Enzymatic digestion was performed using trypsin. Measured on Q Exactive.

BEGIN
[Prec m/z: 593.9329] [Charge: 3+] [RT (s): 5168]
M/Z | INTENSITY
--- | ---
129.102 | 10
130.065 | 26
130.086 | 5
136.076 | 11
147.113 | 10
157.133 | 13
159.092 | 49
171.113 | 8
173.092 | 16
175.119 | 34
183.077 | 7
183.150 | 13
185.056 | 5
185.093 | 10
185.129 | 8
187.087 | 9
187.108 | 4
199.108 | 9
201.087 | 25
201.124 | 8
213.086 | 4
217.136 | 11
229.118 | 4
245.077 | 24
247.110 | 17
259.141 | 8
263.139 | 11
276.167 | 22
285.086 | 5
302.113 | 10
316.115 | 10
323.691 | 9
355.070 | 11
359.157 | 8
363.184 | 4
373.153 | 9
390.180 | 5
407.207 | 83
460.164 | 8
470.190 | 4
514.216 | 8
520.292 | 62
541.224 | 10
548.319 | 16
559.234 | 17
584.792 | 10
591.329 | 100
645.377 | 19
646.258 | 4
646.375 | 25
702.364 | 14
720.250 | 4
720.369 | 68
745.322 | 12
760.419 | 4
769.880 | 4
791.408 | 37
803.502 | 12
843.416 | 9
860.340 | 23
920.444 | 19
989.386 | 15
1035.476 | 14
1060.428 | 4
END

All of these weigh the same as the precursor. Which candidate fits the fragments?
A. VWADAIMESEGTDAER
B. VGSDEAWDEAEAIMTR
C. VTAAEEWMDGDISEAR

Answer: B
Matched ions (b and y): 1 for A, 15 for B and 2 for C.

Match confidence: very strong, 99%
Peak assignments:
* 591.329 = y(5)
* 407.207 = y(3)
* 720.369 = y(6)
* 520.292 = y(4)
* 159.092 = imm(W)
* 791.408 = y(7)
* 175.119 = y(1)
* 201.087 = int EA
* 245.077 = int DE
* 860.340 = b(8)
* 276.167 = y(2)
* 920.444 = y(8)
* 559.234 = b(6)
* 173.092 = int EA-28
* 989.386 = b(9)
* 702.364 = y(6)-18
* 1035.476 = y(9)
* 157.133 = int AI-28
* 745.322 = b(7)
* 129.102 = a(2)
* 302.113 = int WD
* 316.115 = int DEA
* 541.224 = b(6)-18
* 373.153 = int AWD
* 259.141 = y(2)-17
* 185.129 = int AI
* 359.157 = b(4)
* 183.077 = int EA-18
* 390.180 = y(3)-17
* 470.190 = b(5)-18
* 1060.428 = b(10)